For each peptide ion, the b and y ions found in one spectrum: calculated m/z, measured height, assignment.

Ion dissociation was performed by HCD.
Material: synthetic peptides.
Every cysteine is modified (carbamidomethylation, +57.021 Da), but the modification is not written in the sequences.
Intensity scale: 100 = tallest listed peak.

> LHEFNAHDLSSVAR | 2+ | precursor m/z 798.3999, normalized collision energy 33
- mz[175.119]=18 (y1)
- mz[246.156]=6 (y2)
- mz[251.150]=100 (b2)
- mz[345.224]=2 (y3)
- mz[380.193]=62 (b3)
- mz[425.204]=1 (b7^2)
- mz[432.257]=6 (y4)
- mz[442.733]=6 (y8^2)
- mz[478.251]=3 (y9^2)
- mz[482.717]=1 (b8^2)
- mz[519.289]=11 (y5)
- mz[527.261]=7 (b4)
- mz[535.273]=3 (y10^2)
- mz[539.259]=1 (b9^2)
- mz[582.775]=1 (b10^2)
- mz[608.807]=9 (y11^2)
- mz[626.291]=1 (b11^2)
- mz[632.373]=38 (y6)
- mz[641.304]=6 (b5)
- mz[673.328]=22 (y12^2)
- mz[675.826]=1 (b12^2)
- mz[711.344]=1 (b13^2)
- mz[712.341]=10 (b6)
- mz[741.858]=44 (y13^2)
- mz[747.400]=27 (y7)
- mz[849.400]=3 (b7)
- mz[884.458]=34 (y8)
- mz[955.496]=22 (y9)
- mz[964.427]=5 (b8)
- mz[1069.538]=27 (y10)
- mz[1077.511]=1 (b9)
- mz[1164.543]=1 (b10)
- mz[1216.607]=42 (y11)
- mz[1345.650]=43 (y12)
- mz[1350.644]=1 (b12)
- mz[1421.681]=1 (b13)
- mz[1482.708]=1 (y13)

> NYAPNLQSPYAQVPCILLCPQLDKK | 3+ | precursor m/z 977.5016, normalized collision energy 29
- mz[147.113]=12 (y1)
- mz[275.208]=21 (y2)
- mz[278.114]=95 (b2)
- mz[349.151]=88 (b3)
- mz[390.235]=12 (y3)
- mz[614.360]=6 (y10^2)
- mz[673.330]=9 (b6)
- mz[728.430]=51 (y6)
- mz[742.902]=79 (y12^2)
- mz[856.465]=10 (y14^2)
- mz[888.461]=48 (y7)
- mz[1001.545]=38 (y8)
- mz[1022.042]=19 (y17^2)
- mz[1065.558]=21 (y18^2)
- mz[1114.629]=24 (y9)
- mz[1129.587]=11 (y19^2)
- mz[1291.677]=54 (y22^2)
- mz[1484.796]=100 (y12)
- mz[1583.865]=13 (y13)

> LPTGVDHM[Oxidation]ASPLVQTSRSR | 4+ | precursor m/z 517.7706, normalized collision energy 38
- mz[169.100]=2 (y4^3)
- mz[175.119]=11 (y1)
- mz[211.144]=16 (b2)
- mz[262.151]=4 (y2)
- mz[348.537]=3 (y9^3)
- mz[360.687]=2 (b7^2)
- mz[367.699]=5 (y6^2)
- mz[369.213]=2 (b4)
- mz[417.233]=10 (y7^2)
- mz[434.205]=4 (b8^2)
- mz[450.238]=2 (y12^3)
- mz[495.925]=22 (y13^3)
- mz[505.284]=3 (y4)
- mz[522.301]=77 (y9^2)
- mz[534.267]=9 (y14^3)
- mz[565.817]=42 (y10^2)
- mz[567.290]=5 (y15^3)
- mz[583.309]=3 (b6)
- mz[586.297]=21 (y16^3)
- mz[601.336]=100 (y11^2)
- mz[606.332]=19 (y5)
- mz[619.979]=37 (y17^3)
- mz[631.988]=2 (b18^3)
- mz[652.330]=8 (y18^3)
- mz[674.854]=25 (y12^2)
- mz[720.367]=3 (b7)
- mz[734.390]=10 (y6)
- mz[743.383]=11 (y13^2)
- mz[800.897]=8 (y14^2)
- mz[833.459]=6 (y7)
- mz[850.431]=3 (y15^2)
- mz[878.942]=3 (y16^2)
- mz[1025.472]=2 (b10)
- mz[1043.596]=3 (y9)
- mz[1201.665]=2 (y11)

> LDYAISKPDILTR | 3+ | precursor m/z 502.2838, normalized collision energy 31
- mz[175.119]=20 (y1)
- mz[229.118]=34 (b2)
- mz[357.711]=8 (y6^2)
- mz[392.182]=10 (b3)
- mz[421.758]=13 (y7^2)
- mz[463.219]=9 (b4)
- mz[465.274]=32 (y8^2)
- mz[502.258]=100 (b9^2)
- mz[521.816]=43 (y9^2)
- mz[557.335]=70 (y10^2)
- mz[617.362]=14 (y5)
- mz[638.867]=62 (y11^2)
- mz[696.380]=68 (y12^2)
- mz[714.414]=97 (y6)
- mz[842.509]=14 (y7)
- mz[929.541]=30 (y8)

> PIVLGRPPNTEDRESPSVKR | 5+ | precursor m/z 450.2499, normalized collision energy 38
- mz[175.119]=81 (y1)
- mz[211.144]=34 (b2)
- mz[293.687]=7 (y5^2)
- mz[303.214]=24 (y2)
- mz[310.213]=6 (b3)
- mz[358.528]=4 (y9^3)
- mz[402.282]=16 (y3)
- mz[479.775]=26 (y8^2)
- mz[489.314]=23 (y4)
- mz[537.289]=31 (y9^2)
- mz[537.941]=16 (y14^3)
- mz[586.367]=17 (y5)
- mz[601.810]=6 (y10^2)
- mz[608.982]=83 (y16^3)
- mz[646.677]=100 (y17^3)
- mz[652.334]=8 (y11^2)
- mz[673.399]=12 (y6)
- mz[679.699]=39 (y18^3)
- mz[709.355]=7 (y12^2)
- mz[757.882]=21 (y13^2)
- mz[802.442]=11 (y7)
- mz[806.408]=51 (y14^2)

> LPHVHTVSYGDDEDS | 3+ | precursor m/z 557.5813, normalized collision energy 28
- mz[106.050]=65 (y1)
- mz[211.144]=9 (b2)
- mz[221.077]=61 (y2)
- mz[292.669]=1 (b5^2)
- mz[343.193]=6 (b6^2)
- mz[348.203]=6 (b3)
- mz[350.119]=1 (y3)
- mz[392.727]=7 (b7^2)
- mz[436.243]=12 (b8^2)
- mz[447.271]=5 (b4)
- mz[465.146]=1 (y4)
- mz[517.775]=13 (b9^2)
- mz[546.285]=16 (b10^2)
- mz[584.330]=9 (b5)
- mz[603.799]=41 (b11^2)
- mz[661.312]=100 (b12^2)
- mz[685.378]=6 (b6)
- mz[725.833]=42 (b13^2)
- mz[783.347]=36 (b14^2)
- mz[871.478]=11 (b8)
- mz[1034.542]=5 (b9)
- mz[1091.563]=3 (b10)
- mz[1206.590]=3 (b11)
- mz[1321.617]=3 (b12)

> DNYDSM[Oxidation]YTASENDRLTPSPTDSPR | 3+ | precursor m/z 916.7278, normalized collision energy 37
- mz[175.119]=17 (y1)
- mz[230.077]=64 (b2)
- mz[272.172]=13 (y2)
- mz[336.669]=2 (y6^2)
- mz[359.204]=100 (y3)
- mz[393.140]=6 (b3)
- mz[474.231]=2 (y4)
- mz[508.167]=4 (b4)
- mz[575.278]=3 (y5)
- mz[595.199]=2 (b5)
- mz[613.828]=41 (y11^2)
- mz[671.341]=4 (y12^2)
- mz[672.331]=15 (y6)
- mz[728.363]=12 (y13^2)
- mz[759.363]=5 (y7)
- mz[792.884]=9 (y14^2)
- mz[836.400]=25 (y15^2)
- mz[856.416]=46 (y8)
- mz[871.919]=36 (y16^2)
- mz[922.443]=42 (y17^2)
- mz[957.464]=11 (y9)
- mz[1003.974]=39 (y18^2)
- mz[1070.548]=9 (y10)
- mz[1077.492]=4 (y19^2)
- mz[1121.008]=5 (y20^2)
- mz[1178.521]=6 (y21^2)

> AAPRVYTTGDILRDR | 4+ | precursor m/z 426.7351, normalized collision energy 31
- mz[143.081]=9 (b2)
- mz[175.119]=8 (y1)
- mz[198.621]=1 (b4^2)
- mz[223.627]=1 (y3^2)
- mz[240.134]=1 (b3)
- mz[248.156]=1 (b5^2)
- mz[280.169]=1 (y4^2)
- mz[290.146]=1 (y2)
- mz[315.842]=1 (y8^3)
- mz[329.687]=1 (b6^2)
- mz[336.711]=23 (y5^2)
- mz[380.211]=1 (b7^2)
- mz[394.225]=1 (y6^2)
- mz[396.235]=1 (b4)
- mz[422.735]=9 (y7^2)
- mz[473.259]=11 (y8^2)
- mz[488.935]=2 (y12^3)
- mz[495.304]=1 (b5)
- mz[510.607]=1 (b14^3)
- mz[521.286]=100 (y13^3)
- mz[523.783]=7 (y9^2)
- mz[544.965]=9 (y14^3)
- mz[559.331]=1 (y4)
- mz[605.315]=2 (y10^2)
- mz[654.849]=3 (y11^2)
- mz[658.367]=1 (b6)
- mz[759.415]=1 (b7)

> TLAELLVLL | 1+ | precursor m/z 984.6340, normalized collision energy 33
- mz[215.139]=42 (b2)
- mz[245.186]=12 (y2)
- mz[286.176]=40 (b3)
- mz[415.219]=85 (b4)
- mz[528.303]=100 (b5)
- mz[641.387]=52 (b6)

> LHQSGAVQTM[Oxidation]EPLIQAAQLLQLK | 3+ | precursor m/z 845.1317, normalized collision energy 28
- mz[147.113]=25 (y1)
- mz[251.150]=23 (b2)
- mz[260.197]=21 (y2)
- mz[379.209]=9 (b3)
- mz[388.255]=28 (y3)
- mz[461.741]=9 (b9^2)
- mz[501.340]=36 (y4)
- mz[506.811]=5 (y9^2)
- mz[535.258]=13 (b10^2)
- mz[563.353]=8 (y10^2)
- mz[594.299]=19 (b6)
- mz[599.780]=35 (b11^2)
- mz[614.424]=19 (y5)
- mz[648.306]=31 (b12^2)
- mz[668.422]=73 (y12^2)
- mz[693.368]=45 (b7)
- mz[704.848]=46 (b13^2)
- mz[742.482]=22 (y6)
- mz[761.390]=22 (b14^2)
- mz[813.519]=54 (y7)
- mz[825.419]=23 (b15^2)
- mz[860.938]=21 (b16^2)
- mz[884.556]=73 (y8)
- mz[896.457]=10 (b17^2)
- mz[922.474]=19 (b9)
- mz[960.486]=13 (b18^2)
- mz[1012.615]=100 (y9)
- mz[1017.028]=12 (b19^2)
- mz[1069.510]=14 (b10)
- mz[1073.570]=10 (b20^2)
- mz[1125.699]=38 (y10)
- mz[1198.552]=52 (b11)
- mz[1335.836]=54 (y12)
- mz[1408.689]=12 (b13)
- mz[1464.878]=9 (y13)
- mz[1521.773]=16 (b14)

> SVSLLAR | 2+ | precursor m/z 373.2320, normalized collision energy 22
- mz[175.119]=1 (y1)
- mz[187.108]=18 (b2)
- mz[236.666]=1 (y4^2)
- mz[246.156]=2 (y2)
- mz[274.140]=3 (b3)
- mz[280.182]=1 (y5^2)
- mz[329.716]=1 (y6^2)
- mz[359.240]=9 (y3)
- mz[387.224]=1 (b4)
- mz[472.324]=6 (y4)
- mz[500.308]=1 (b5)
- mz[559.356]=100 (y5)
- mz[658.425]=1 (y6)

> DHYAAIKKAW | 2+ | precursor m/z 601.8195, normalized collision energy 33
- mz[205.097]=11 (y1)
- mz[253.093]=100 (b2)
- mz[276.134]=11 (y2)
- mz[323.208]=1 (y5^2)
- mz[394.245]=1 (y7^2)
- mz[404.229]=14 (y3)
- mz[416.156]=30 (b3)
- mz[464.256]=6 (b8^2)
- mz[475.777]=1 (y8^2)
- mz[487.194]=11 (b4)
- mz[499.775]=15 (b9^2)
- mz[532.324]=8 (y4)
- mz[544.306]=11 (y9^2)
- mz[558.231]=15 (b5)
- mz[645.408]=3 (y5)
- mz[671.315]=7 (b6)
- mz[716.445]=4 (y6)
- mz[787.482]=8 (y7)
- mz[799.410]=1 (b7)
- mz[927.505]=2 (b8)
- mz[950.546]=8 (y8)
- mz[998.542]=1 (b9)

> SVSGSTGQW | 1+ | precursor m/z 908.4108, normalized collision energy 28
- mz[187.108]=13 (b2)
- mz[205.097]=12 (y1)
- mz[274.140]=8 (b3)
- mz[331.161]=17 (b4)
- mz[333.156]=53 (y2)
- mz[390.177]=28 (y3)
- mz[418.193]=18 (b5)
- mz[491.225]=51 (y4)
- mz[519.241]=20 (b6)
- mz[576.262]=15 (b7)
- mz[578.257]=23 (y5)
- mz[635.278]=35 (y6)
- mz[704.321]=82 (b8)
- mz[722.310]=100 (y7)
- mz[821.379]=3 (y8)

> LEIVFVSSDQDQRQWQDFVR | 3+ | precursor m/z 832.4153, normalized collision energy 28
- mz[175.119]=5 (y1)
- mz[243.134]=57 (b2)
- mz[356.218]=29 (b3)
- mz[421.256]=8 (y3)
- mz[455.286]=8 (b4)
- mz[567.794]=1 (y8^2)
- mz[602.355]=5 (b5)
- mz[631.823]=15 (y9^2)
- mz[664.341]=1 (y5)
- mz[689.337]=1 (y10^2)
- mz[701.423]=1 (b6)
- mz[753.366]=12 (y11^2)
- mz[810.879]=4 (y12^2)
- mz[850.421]=1 (y6)
- mz[854.395]=17 (y13^2)
- mz[897.911]=68 (y14^2)
- mz[947.446]=49 (y15^2)
- mz[978.479]=1 (y7)
- mz[1020.980]=100 (y16^2)
- mz[1070.514]=50 (y17^2)
- mz[1127.056]=32 (y18^2)
- mz[1191.577]=3 (y19^2)